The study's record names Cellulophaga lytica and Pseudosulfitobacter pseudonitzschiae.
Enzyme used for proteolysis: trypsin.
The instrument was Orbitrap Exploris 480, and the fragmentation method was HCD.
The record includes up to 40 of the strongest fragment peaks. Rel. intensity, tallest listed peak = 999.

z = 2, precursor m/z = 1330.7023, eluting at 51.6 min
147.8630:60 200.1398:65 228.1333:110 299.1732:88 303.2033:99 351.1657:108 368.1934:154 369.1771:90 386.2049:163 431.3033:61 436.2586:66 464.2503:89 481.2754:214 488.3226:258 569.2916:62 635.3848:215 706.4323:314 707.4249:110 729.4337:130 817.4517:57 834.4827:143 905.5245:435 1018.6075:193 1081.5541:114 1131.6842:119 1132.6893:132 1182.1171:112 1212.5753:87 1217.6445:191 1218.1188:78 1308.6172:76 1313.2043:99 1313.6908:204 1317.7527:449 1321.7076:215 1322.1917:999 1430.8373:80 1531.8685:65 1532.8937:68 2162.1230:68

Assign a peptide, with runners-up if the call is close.
QVASISANNDETIGELIAQAFGKVGK
Estimated confidence: high

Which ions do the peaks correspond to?
200.1398 = a2 | 228.1333 = b2 | 299.1732 = b3 | 303.2033 = y3 | 368.1934 = b4-H2O | 369.1771 = b4-NH3 | 386.2049 = b4 | 431.3033 = y4 | 481.2754 = b5-H2O | 488.3226 = y5 | 569.2916 = b6-NH3 | 635.3848 = y6 | 706.4323 = y7 | 817.4517 = y8-NH3 | 834.4827 = y8 | 905.5245 = y9 | 1018.6075 = y10 | 1081.5541 = y21++ | 1131.6842 = y11 | 1132.6893 = y11 iso1 | 1317.7527 = y13 | 1321.7076 = parent-H2O++ | 1322.1917 = parent-NH3++ | 1430.8373 = y14 | 1531.8685 = y15 | 2162.1230 = y21

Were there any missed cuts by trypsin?
The peptide has 1, after K23.

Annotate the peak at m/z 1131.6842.
What appears at m/z 1131.6842 is y11, namely the last 11 residues (LIAQAFGKVGK), charge 1+.